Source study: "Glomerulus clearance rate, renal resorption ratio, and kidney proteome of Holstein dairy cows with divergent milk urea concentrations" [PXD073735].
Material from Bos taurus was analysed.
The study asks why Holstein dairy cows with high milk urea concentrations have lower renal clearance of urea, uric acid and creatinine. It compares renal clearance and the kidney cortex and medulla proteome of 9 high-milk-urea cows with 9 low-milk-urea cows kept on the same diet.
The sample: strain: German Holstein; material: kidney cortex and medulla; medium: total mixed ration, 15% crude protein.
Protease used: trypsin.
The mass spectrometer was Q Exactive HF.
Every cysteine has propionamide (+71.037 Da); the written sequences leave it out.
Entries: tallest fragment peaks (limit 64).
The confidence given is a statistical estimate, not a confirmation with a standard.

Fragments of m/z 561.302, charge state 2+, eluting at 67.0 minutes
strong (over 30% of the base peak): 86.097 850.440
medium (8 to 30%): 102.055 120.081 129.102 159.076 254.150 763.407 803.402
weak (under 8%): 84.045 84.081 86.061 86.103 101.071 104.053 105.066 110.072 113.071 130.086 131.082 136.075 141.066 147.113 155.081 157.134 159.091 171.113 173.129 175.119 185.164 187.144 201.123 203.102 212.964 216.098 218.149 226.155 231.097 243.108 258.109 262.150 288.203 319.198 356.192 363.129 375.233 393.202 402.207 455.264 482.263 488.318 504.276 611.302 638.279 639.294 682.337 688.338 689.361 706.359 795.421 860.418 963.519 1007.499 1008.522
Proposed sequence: GTLSGW(diox)ILSR, 0.90
Modified residues: dioxidation on W6; Elemental formula: C49H80N14O16; Bonds covered: 7 of 9; From protein: Calnexin (CANX, A7Z066); Location: 79-88; Observed mass: 1120.589 Da; Order taken from the database: G1-T2, G5-W6
Assignments:
* 175.119 = y1
* 262.150 = y2
* 375.233 = y3
* 488.318 = y4
* 763.407 = y6
* 850.440 = y7
* 963.519 = y8
* 482.263 = y8^2+
* 159.076 = b2
* 689.361 = y5-NH3
* 141.066 = b2-H2O
* 254.150 = b3-H2O
* 131.082 = a2
* 173.129 = internal LS-CO
* 201.123 = internal LS
* 363.129 = internal SGW(diox)
* 86.097 = imm(L/I)
* 159.091 = imm(W)